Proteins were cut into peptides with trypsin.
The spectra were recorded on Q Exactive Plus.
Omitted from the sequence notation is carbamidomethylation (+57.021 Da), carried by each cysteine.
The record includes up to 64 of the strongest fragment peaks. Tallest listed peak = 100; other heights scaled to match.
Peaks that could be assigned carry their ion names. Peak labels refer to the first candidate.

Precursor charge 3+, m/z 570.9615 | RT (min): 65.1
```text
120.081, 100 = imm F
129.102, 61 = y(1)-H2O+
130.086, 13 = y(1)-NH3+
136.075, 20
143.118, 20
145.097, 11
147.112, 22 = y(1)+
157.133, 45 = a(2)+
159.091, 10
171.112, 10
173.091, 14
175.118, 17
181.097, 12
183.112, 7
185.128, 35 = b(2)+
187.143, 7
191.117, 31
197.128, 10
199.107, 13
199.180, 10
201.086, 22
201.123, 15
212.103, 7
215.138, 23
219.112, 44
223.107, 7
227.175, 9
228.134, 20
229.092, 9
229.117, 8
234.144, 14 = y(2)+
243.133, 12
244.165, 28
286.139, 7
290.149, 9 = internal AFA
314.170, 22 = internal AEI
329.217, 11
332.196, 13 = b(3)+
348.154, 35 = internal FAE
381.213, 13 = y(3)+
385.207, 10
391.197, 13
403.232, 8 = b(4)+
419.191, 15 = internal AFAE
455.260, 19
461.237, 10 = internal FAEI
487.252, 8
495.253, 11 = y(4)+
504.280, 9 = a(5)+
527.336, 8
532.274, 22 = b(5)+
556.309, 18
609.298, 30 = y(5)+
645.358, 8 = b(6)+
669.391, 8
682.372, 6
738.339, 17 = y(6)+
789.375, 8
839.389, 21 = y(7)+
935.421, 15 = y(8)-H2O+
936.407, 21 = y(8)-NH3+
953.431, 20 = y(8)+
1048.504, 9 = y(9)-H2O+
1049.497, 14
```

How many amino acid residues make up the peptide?
Peptide length = 15 residues.

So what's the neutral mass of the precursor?
Mass (neutral) 1709.863 Da, computed as (m/z − 1.00728) × 3.

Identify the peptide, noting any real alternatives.
- LAFAEILNTENNFSK (prob. 0.99)

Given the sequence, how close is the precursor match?
Calculation gives m/z 570.9614, hence an error of +0.1 ppm.

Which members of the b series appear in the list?
b2, b3, b4, b5 and b6.